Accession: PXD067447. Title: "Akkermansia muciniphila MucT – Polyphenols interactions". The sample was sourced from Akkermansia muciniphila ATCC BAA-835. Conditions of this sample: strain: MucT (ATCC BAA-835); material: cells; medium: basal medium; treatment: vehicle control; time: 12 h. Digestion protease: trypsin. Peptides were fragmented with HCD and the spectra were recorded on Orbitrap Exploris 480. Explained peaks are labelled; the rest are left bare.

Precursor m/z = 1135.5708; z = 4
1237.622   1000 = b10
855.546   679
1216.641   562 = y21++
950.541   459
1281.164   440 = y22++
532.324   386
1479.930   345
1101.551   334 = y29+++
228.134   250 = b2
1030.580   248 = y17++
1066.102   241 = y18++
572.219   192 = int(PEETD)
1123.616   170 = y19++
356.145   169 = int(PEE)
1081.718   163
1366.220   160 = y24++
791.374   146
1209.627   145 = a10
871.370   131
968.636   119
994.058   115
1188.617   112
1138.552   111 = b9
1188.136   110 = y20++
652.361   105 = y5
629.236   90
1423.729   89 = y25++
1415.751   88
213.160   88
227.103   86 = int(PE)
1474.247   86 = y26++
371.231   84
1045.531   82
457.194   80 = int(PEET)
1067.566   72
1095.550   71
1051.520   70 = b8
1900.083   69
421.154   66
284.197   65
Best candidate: LNEFYRDLSVPEETDGLEGEDAPIIRLVQQMLTDAFKMR
Confidence: 0.90
Modified residues: none | Monoisotopic mass: 4538.2462 Da | Error: +1.7 ppm | Bond coverage: 14 of 38 | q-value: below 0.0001 | Protein's organism: Akkermansia muciniphila | Neutral mass: 4538.254 Da
Further peaks fit a co-eluting peptide: IVASPGCYPTSILLPLIPLFR/2 at m/z 1135.65, with b2 213.160, b3 284.197, b4 371.231, y4 532.324, b8 791.374, y7 855.546, y8 968.636, y9 1081.718, y13 1479.930, y17 1900.083